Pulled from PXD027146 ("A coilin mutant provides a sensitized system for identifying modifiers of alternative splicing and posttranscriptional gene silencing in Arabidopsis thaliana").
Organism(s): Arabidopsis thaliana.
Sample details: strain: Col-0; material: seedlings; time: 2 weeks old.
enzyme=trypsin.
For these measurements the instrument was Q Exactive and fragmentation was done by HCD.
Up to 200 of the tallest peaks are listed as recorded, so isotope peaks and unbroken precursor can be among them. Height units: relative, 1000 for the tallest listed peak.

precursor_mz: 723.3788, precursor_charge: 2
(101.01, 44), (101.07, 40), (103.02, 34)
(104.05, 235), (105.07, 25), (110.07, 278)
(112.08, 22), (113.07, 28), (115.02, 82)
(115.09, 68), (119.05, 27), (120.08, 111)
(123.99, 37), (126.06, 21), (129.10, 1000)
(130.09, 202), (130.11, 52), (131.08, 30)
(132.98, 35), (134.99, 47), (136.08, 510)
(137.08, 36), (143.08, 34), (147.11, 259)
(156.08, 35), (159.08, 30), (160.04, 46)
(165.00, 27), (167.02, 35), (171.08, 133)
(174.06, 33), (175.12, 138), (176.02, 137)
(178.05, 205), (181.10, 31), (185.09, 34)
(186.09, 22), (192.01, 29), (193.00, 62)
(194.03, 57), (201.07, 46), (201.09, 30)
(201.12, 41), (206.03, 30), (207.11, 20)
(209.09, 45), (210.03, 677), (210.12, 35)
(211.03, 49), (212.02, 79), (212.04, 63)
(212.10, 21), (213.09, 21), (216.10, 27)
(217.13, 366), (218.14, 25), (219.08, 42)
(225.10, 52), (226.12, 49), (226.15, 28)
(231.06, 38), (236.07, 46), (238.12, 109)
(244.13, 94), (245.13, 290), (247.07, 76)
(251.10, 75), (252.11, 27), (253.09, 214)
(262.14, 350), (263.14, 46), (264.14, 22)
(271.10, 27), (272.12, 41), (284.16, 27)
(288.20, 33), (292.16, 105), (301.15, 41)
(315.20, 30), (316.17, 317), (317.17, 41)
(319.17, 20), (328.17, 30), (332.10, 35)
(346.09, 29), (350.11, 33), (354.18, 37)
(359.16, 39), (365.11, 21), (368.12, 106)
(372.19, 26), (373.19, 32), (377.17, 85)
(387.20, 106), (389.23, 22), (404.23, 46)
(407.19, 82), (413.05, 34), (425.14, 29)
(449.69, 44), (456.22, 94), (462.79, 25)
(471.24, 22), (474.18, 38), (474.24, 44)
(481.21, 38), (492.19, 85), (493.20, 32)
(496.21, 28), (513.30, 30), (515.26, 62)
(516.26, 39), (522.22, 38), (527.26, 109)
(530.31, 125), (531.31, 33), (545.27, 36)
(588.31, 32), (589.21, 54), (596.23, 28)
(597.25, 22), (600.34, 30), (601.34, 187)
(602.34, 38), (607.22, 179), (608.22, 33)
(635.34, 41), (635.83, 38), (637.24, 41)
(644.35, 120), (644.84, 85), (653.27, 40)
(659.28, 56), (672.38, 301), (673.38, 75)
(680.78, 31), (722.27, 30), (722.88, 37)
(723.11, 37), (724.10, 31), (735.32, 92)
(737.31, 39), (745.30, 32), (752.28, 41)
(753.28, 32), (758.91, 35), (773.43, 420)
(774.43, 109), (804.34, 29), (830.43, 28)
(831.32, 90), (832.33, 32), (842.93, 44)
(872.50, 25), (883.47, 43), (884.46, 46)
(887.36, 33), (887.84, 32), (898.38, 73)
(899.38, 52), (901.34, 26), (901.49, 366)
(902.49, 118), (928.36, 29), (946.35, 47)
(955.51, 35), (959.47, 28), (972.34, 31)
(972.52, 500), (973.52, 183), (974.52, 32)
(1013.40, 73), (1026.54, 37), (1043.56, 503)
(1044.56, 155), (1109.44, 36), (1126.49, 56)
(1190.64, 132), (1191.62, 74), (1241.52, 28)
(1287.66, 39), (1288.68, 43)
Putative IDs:
* GTPFAAQTAAGNAIR | 0.99
Formula: C62H100N20O20
Calculated mass: 1444.7423 Da
Share of listed intensity explained: 33%
Backbone bonds with an ion: 11 of 14
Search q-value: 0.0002
Measured neutral mass: 1444.743 Da
Fragment annotation:
mz,ion
101.07,immonium Q
120.08,immonium F
131.08,a2
159.08,b2
175.12,y1
226.12,int. TAA-H2O
238.12,b3-H2O
244.13,int. TAA
288.20,y2
316.17,int. PFA
317.17,int. PFA M+1
372.19,int. AAQT
387.20,int. PFAA
456.22,b5-H2O
474.24,b5
515.26,int. PFAAQ
527.26,b6-H2O
530.31,y5
531.31,y5 M+1
545.27,b6
601.34,y6
602.34,y6 M+1
635.34,y13-H2O++
644.35,y13++
672.38,y7
673.38,y7 M+1
773.43,y8
774.43,y8 M+1
883.47,y9-H2O
884.46,y9-NH3
901.49,y9
902.49,y9 M+1
972.52,y10
973.52,y10 M+1
974.52,y10 M+2
1026.54,y11-NH3
1043.56,y11
1044.56,y11 M+1
1190.64,y12